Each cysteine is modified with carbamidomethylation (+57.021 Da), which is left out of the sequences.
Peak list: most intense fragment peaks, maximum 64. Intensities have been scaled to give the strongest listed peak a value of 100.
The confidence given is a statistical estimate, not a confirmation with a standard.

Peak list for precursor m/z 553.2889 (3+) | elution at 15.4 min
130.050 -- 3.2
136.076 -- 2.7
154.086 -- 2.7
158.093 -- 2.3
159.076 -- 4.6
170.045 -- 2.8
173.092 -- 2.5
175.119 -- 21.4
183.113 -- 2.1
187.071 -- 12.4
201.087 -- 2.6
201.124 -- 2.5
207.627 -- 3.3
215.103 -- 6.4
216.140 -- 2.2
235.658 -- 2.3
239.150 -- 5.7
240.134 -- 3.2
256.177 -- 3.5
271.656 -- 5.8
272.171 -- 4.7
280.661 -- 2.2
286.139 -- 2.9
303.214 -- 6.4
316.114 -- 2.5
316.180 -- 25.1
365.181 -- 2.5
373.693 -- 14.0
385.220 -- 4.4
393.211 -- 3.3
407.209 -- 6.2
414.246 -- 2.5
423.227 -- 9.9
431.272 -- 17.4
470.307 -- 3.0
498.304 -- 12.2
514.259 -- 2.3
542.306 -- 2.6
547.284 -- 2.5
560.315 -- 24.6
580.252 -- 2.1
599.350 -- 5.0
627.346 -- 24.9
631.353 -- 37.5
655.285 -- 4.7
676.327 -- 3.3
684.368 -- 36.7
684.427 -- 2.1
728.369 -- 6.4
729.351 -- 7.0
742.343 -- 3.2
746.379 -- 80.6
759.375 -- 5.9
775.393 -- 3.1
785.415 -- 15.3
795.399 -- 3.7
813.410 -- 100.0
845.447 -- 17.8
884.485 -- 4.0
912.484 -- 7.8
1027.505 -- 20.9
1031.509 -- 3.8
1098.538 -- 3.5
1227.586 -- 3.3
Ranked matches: {"Q[+0.9840]RELAEQELEKQR": 0.30}
Neutral mass: 1656.845 Da
Fragment ions: 158.093 is y1-NH3; 175.119 is y1; 207.627 is y3-NH3++; 216.140 is y3++; 271.656 is y4-H2O++; 280.661 is y4++; 393.211 is y6-NH3++; 414.246 is y3-NH3; 431.272 is y3; 542.306 is y4-H2O; 547.284 is precursor-H2O+++; 560.315 is y4; 785.415 is y6-NH3; 912.484 is y7-H2O; 1098.538 is b9; 1227.586 is b10

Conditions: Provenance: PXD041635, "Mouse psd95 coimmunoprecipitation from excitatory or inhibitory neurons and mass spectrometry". Derived from Mus musculus. Recorded for this sample: genotype: PSD95-GFP knock-in, Cre in CaMKII excitatory neurons; neuron type: excitatory; extract: GFP nanobody pull-down of PSD95 complexes. Digestion was done with trypsin. Instrument: LTQ; fragmentation: HCD.